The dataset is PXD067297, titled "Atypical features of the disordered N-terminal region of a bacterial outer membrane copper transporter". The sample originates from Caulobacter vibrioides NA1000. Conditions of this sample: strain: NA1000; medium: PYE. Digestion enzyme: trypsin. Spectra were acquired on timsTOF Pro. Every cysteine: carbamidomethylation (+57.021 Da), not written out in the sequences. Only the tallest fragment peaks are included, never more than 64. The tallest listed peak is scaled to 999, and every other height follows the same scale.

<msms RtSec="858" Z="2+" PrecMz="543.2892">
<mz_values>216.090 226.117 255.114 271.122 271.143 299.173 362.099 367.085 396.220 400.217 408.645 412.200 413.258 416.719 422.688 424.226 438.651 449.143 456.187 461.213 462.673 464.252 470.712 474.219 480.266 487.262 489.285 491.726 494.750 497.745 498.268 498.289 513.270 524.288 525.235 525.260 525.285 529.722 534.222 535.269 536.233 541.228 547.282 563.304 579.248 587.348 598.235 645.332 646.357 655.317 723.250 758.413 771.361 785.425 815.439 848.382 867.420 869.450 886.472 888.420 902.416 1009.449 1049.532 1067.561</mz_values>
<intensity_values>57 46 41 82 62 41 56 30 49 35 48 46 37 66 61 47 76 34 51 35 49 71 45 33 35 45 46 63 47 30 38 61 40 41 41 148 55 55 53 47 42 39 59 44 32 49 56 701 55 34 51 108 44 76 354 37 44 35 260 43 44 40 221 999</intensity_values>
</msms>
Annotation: y4 = 487.262, y6 +TG = 645.332, y7 +L = 758.413, y8 +G = 815.439, y9 +A = 886.472, b3 +QAA = 271.143, y9-NH3 = 869.450, b5-NH3 = 424.226, b6-H2O = 524.288, b6-NH3 = 525.260
Proposed sequence: QAAGLTGPNTR (0.99)
Mods: none | Elemental formula: C44H76N16O16 | Precursor error: +1.2 ppm | Bond coverage: 5 of 10 | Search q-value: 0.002 | From protein: Glucose-6-phosphate 1-dehydrogenase (zwf, A0A0H3C940) | Protein positions: 132-142 | Organism: Caulobacter vibrioides | Observed mass: 1084.564 Da | Cleavage: one end was not made by the enzyme | Order not fixed by the main ion series: Q1-A2, T6-G7, P8-R11